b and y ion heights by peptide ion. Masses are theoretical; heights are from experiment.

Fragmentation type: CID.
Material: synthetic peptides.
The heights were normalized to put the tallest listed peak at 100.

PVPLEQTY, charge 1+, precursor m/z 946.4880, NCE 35
[407.265,2] <b4>,[536.308,6] <b5>,
[540.230,1] <y4>,[664.366,9] <b6>,
[750.367,100] <y6>,[765.414,12] <b7>,
[849.435,1] <y7>

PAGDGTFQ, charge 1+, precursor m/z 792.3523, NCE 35
[294.145,31] <y2>,[341.146,100] <b4>,
[398.167,13] <b5>,[452.214,28] <y4>,
[499.215,19] <b6>,[567.241,7] <y5>,
[624.262,72] <y6>,[646.283,78] <b7>,
[695.299,33] <y7>

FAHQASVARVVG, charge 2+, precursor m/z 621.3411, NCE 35
[356.172,13] <b3>,[430.277,6] <y4>,
[443.759,1] <y9++>,[484.230,13] <b4>,
[484.757,24] <b9++>,[501.314,11] <y5>,
[512.288,97] <y10++>,[534.291,67] <b10++>,
[547.807,5] <y11++>,[555.267,15] <b5>,
[583.825,100] <b11++>,[600.383,7] <y6>,
[642.299,3] <b6>,[687.415,23] <y7>,
[741.368,5] <b7>,[758.452,38] <y8>,
[812.405,5] <b8>,[886.510,24] <y9>,
[968.506,2] <b9>,[1023.569,2] <y10>,
[1067.574,2] <b10>

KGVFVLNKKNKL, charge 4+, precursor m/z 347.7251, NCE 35
[285.192,5] <b3>,[286.524,9] <y7+++>,
[319.547,5] <y8+++>,[338.887,5] <b9+++>,
[368.569,4] <y9+++>,[372.740,13] <y6++>,
[419.599,9] <b11+++>,[420.599,13] <y11+++>,
[429.282,100] <y7++>,[432.261,17] <b4>,
[478.816,14] <y8++>,[531.329,3] <b5>,
[552.350,3] <y9++>